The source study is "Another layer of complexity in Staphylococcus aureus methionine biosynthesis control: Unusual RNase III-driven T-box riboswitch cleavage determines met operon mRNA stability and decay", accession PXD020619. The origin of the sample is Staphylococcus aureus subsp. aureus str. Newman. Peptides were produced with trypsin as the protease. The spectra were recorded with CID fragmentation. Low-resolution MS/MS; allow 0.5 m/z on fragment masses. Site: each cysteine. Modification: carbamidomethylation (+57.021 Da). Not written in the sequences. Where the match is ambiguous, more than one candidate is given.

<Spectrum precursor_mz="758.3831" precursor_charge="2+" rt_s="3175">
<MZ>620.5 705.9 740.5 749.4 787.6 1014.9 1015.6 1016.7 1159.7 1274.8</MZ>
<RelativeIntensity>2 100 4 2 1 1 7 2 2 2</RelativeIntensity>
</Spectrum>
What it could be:
#1 YLSHPEYVAVDSK(+8.01) (0.85)
Molecular formula: C63[13C]6H102N14[15N]2O22
Calculated monoisotopic mass: 1514.7497 Da
Intensity explained: 12%
Bond coverage: 3 of 12
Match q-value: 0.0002
Source protein: DEAD-box ATP-dependent RNA helicase CshB (cshB, A0A0H3KGR0)
Precursor neutral mass: 1514.752 Da
Residues whose order the peaks leave open: Y1-H4, P5-V10, S12-K13
Annotated peaks: {"y(9)": 1015.6, "precursor-H2O++": 749.4, "b(11)": 1274.8, "b(10)": 1159.7, "y(9) isotope": 1016.7}